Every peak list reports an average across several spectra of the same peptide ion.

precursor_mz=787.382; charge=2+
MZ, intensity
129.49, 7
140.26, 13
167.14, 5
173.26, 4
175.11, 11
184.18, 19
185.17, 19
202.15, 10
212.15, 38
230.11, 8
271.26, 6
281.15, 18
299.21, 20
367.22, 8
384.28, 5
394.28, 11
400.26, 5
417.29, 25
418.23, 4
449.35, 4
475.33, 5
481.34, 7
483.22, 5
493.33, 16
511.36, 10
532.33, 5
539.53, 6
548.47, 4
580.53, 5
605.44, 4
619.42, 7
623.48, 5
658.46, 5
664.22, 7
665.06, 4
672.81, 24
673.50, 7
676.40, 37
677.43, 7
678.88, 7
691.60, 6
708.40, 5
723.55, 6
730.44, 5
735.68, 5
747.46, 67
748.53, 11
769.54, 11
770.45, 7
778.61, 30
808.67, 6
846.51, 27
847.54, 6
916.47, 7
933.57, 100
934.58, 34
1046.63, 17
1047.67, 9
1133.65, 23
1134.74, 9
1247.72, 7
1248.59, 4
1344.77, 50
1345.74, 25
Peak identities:
175.11 → y1
417.29 → y3
532.33 → y4
619.42 → y5
676.40 → y6
747.46 → y7
846.51 → y8
933.57 → y9
1046.63 → y10
1133.65 → y11
1247.72 → y12
1344.77 → y13
672.81 → y13++
723.55 → y14++
230.11 → b2
400.26 → y3-NH3
658.46 → y6-H2O
730.44 → y7-NH3
916.47 → y9-NH3
212.15 → b2-H2O
511.36 → b5-NH3
623.48 → b6-H2O
202.15 → a2
299.21 → a3
778.61 → precursor-H2O++
418.23 → y3 isotope
677.43 → y6 isotope
748.53 → y7 isotope
847.54 → y8 isotope
934.58 → y9 isotope
1047.67 → y10 isotope
1134.74 → y11 isotope
1248.59 → y12 isotope
1345.74 → y13 isotope
Proposed peptide: QTPNSISVAGSDNQR, 99%
Mods: none | Calculated monoisotopic mass: 1572.7492 Da | Matched intensity: 73% | Bonds covered: 13 of 14

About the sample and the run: Source species: Zea mays. The fragments were produced by HCD. Fragments were measured at unit resolution, so match them within 0.5 m/z.